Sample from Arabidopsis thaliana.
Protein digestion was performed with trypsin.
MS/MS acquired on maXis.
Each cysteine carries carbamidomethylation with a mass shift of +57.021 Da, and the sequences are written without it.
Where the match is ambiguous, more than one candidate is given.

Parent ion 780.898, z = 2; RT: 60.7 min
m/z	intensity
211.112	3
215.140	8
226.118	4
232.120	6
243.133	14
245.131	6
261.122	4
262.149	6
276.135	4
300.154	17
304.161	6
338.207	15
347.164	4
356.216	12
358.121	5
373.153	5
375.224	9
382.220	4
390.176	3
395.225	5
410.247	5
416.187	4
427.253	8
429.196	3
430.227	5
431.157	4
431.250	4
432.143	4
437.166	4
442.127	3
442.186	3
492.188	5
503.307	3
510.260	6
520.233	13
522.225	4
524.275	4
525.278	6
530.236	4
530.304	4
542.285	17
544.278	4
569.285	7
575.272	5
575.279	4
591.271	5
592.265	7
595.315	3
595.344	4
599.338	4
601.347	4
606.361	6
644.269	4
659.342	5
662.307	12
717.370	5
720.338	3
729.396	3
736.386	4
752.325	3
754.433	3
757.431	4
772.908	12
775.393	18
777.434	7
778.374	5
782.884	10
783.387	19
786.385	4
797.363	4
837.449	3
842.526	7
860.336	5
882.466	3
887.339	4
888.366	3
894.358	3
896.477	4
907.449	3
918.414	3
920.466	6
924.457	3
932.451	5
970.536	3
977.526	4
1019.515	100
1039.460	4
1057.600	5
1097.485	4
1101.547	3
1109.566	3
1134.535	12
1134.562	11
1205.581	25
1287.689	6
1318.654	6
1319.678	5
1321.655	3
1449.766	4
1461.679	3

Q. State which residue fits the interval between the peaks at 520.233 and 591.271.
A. The interval measures 71.038 and matches alanine (A), residue mass 71.037.

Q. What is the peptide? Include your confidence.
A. ELLADPFLAATDER
Probability correct: 0.99
Lower-ranked matches: -

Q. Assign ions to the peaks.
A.
215.140 → a2
243.133 → b2
300.154 → internal-LAD
304.161 → y2
338.207 → b3-H2O
356.216 → b3
427.253 → b4
510.260 → y9(2+)
520.233 → y4
524.275 → b5-H2O
542.285 → b5
591.271 → y5
662.307 → y6
775.393 → y7
1019.515 → y9
1134.535 → y10
1205.581 → y11
1318.654 → y12

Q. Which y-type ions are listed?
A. y2, y4, y5, y6, y7, y9, y10, y11 and y12.

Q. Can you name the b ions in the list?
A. b2, b3, b4 and b5.

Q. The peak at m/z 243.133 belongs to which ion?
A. m/z 243.133 represents b2, namely the first 2 residues (EL), charge 1+.